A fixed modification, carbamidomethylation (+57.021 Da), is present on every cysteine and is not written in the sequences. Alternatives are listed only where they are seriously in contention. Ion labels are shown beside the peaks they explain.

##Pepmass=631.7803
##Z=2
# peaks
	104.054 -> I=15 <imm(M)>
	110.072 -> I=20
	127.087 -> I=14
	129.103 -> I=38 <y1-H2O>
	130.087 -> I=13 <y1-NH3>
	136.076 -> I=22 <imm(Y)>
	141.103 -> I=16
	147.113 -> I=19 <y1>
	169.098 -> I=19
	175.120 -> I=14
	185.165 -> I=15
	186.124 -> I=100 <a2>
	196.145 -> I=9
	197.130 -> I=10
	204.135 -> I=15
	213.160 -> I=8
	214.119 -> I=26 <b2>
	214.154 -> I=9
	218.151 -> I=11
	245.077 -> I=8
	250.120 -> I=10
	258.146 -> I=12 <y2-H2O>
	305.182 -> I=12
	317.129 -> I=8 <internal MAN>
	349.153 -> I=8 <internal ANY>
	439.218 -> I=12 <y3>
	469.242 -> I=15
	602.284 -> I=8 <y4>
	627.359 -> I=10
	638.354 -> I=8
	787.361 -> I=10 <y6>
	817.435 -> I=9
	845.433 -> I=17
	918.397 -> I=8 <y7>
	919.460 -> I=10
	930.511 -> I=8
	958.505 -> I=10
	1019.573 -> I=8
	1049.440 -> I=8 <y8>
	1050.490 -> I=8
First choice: NVMMANYYEK
Posterior probability: 0.99
PTMs: none
Molecular formula: C55H83N13O17S2
Intensity explained: 51%
From protein: Eukaryotic translation initiation factor 3 subunit A (eif3a, Q7RWT1)
Location: 278-287
Organism: Neurospora crassa
Stretches of unproven order: N1-V2, A5-N6, Y8-E9

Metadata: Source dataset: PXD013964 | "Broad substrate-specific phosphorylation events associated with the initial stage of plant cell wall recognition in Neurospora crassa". Material from Neurospora crassa was analysed. The sample: strain: FGSC 2489; genotype: wild type; medium: Vogel's salts, pre-grown on 2% sucrose; treatment: cellobiose; dose: 0.5%; time: 2 minute. The proteins had been digested by trypsin. The experiment used Q Exactive as its mass spectrometer.